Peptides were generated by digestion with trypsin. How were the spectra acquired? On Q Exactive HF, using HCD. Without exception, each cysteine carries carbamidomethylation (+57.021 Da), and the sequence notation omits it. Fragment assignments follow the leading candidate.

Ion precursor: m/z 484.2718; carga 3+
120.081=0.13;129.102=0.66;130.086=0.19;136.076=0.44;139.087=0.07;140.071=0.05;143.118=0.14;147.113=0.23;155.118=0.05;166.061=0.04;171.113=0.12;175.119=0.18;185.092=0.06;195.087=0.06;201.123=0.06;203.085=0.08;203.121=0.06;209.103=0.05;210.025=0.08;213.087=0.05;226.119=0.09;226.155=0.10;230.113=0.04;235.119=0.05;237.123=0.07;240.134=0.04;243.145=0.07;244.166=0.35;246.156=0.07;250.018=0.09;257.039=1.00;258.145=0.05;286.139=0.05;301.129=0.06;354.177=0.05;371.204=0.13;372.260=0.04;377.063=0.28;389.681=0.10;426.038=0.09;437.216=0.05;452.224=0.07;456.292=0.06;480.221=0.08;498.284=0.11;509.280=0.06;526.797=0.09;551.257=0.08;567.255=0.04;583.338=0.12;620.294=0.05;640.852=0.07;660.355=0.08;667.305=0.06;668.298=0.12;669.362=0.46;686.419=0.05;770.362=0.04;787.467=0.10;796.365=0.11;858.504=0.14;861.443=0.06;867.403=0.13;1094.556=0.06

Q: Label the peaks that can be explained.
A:
147.113: y1
244.166: y2
372.260: y3
686.419: y6
787.467: y7
858.504: y8
498.284: y9 2+
526.797: y10 2+
583.338: y11 2+
640.852: y12 2+
669.362: y13 2+
171.113: b2
286.139: b3
129.102: y1-H2O
130.086: y1-NH3
226.155: y2-H2O
660.355: y13-H2O 2+
143.118: a2
258.145: a3

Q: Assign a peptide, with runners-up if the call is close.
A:
1. IGDLGHATSINKPK - 99%

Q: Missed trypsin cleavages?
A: Zero.